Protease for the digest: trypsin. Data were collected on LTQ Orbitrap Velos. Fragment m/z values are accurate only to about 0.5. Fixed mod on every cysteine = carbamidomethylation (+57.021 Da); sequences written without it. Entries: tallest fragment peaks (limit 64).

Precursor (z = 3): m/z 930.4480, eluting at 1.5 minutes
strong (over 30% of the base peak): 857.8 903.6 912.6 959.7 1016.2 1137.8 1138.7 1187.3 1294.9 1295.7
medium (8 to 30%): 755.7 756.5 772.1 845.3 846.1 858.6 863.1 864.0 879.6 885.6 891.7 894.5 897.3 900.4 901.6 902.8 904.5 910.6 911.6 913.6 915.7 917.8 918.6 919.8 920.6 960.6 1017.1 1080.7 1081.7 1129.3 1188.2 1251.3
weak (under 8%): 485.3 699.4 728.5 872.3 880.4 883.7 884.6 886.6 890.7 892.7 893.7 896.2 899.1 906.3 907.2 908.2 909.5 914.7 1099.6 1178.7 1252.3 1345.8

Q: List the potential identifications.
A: VTSQVNELLDFSEDREDLVDFYR 90%

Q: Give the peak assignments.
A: [(485.3, "y3+"), (699.4, "y5+"), (846.1, "y13++"), (864.0, "y21+++"), (894.5, "y14-H2O++"), (903.6, "y14++"), (909.5, "y7-H2O+"), (959.7, "y15++"), (1016.2, "y16++"), (1099.6, "b10+"), (1137.8, "y18++"), (1178.7, "y19-H2O++"), (1187.3, "y19++"), (1294.9, "y21++"), (1345.8, "y22++")]

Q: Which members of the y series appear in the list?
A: y3, y5, y13, y14, y15, y16, y18, y19, y21 and y22.

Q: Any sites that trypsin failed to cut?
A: Cleavage did not occur after R15; the total is 1.

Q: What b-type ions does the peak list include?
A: b10.

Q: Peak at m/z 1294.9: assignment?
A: For m/z 1294.9, the assignment is y21++: the last 21 residues (SQVNELLDFSEDREDLVDFYR), charge 2+.